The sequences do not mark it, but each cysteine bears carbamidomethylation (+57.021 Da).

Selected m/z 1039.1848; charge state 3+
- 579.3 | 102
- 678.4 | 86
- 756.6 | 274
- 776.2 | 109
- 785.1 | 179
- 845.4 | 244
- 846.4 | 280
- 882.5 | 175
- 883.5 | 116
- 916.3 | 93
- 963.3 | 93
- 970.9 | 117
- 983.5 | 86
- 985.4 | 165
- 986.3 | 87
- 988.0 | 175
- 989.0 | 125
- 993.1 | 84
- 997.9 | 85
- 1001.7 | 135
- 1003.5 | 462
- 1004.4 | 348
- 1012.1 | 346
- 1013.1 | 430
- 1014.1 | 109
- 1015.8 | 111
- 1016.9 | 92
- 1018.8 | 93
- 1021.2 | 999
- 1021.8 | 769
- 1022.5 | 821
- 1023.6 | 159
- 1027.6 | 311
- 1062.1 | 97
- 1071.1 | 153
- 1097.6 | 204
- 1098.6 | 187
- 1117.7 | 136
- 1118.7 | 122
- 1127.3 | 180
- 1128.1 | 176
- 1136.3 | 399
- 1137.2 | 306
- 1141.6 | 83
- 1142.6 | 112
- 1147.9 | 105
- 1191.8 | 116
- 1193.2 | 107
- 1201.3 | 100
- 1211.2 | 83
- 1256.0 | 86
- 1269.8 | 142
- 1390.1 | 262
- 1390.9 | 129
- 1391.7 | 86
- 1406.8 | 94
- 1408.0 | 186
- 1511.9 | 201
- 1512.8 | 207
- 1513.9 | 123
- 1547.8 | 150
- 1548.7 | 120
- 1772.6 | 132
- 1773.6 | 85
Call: LVLYVQEPGAATSW(diox)PDSTAGGTGFVQIYR
Est. probability: 0.40
Lower-ranked matches: none found
Neutral mass: 3114.533 Da
Fragment assignments:
- 579.3 | 102 y4
- 678.4 | 86 y5
- 756.6 | 274 n/a
- 776.2 | 109 n/a
- 785.1 | 179 y15²⁺
- 845.4 | 244 b7
- 846.4 | 280 n/a
- 882.5 | 175 y7
- 883.5 | 116 y7 isotope
- 916.3 | 93 n/a
- 963.3 | 93 n/a
- 970.9 | 117 n/a
- 983.5 | 86 y8
- 985.4 | 165 n/a
- 986.3 | 87 n/a
- 988.0 | 175 y18²⁺
- 989.0 | 125 n/a
- 993.1 | 84 n/a
- 997.9 | 85 n/a
- 1001.7 | 135 n/a
- 1003.5 | 462 n/a
- 1004.4 | 348 n/a
- 1012.1 | 346 n/a
- 1013.1 | 430 n/a
- 1014.1 | 109 n/a
- 1015.8 | 111 n/a
- 1016.9 | 92 n/a
- 1018.8 | 93 n/a
- 1021.2 | 999 n/a
- 1021.8 | 769 n/a
- 1022.5 | 821 n/a
- 1023.6 | 159 n/a
- 1027.6 | 311 n/a
- 1062.1 | 97 n/a
- 1071.1 | 153 n/a
- 1097.6 | 204 y10
- 1098.6 | 187 n/a
- 1117.7 | 136 b22²⁺
- 1118.7 | 122 n/a
- 1127.3 | 180 n/a
- 1128.1 | 176 n/a
- 1136.3 | 399 y22²⁺
- 1137.2 | 306 n/a
- 1141.6 | 83 b11
- 1142.6 | 112 n/a
- 1147.9 | 105 n/a
- 1191.8 | 116 n/a
- 1193.2 | 107 n/a
- 1201.3 | 100 n/a
- 1211.2 | 83 n/a
- 1256.0 | 86 n/a
- 1269.8 | 142 y12
- 1390.1 | 262 b27²⁺
- 1390.9 | 129 n/a
- 1391.7 | 86 n/a
- 1406.8 | 94 n/a
- 1408.0 | 186 n/a
- 1511.9 | 201 n/a
- 1512.8 | 207 n/a
- 1513.9 | 123 n/a
- 1547.8 | 150 b14
- 1548.7 | 120 b14 isotope
- 1772.6 | 132 n/a
- 1773.6 | 85 n/a

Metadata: The origin of the sample is Chlamydomonas reinhardtii. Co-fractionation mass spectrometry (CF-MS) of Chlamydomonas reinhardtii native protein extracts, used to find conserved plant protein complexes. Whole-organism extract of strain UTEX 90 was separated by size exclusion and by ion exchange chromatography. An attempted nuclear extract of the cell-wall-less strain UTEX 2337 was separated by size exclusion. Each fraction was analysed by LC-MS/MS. Enzyme: trypsin. MS2 resolution: low (0.5 m/z tolerance).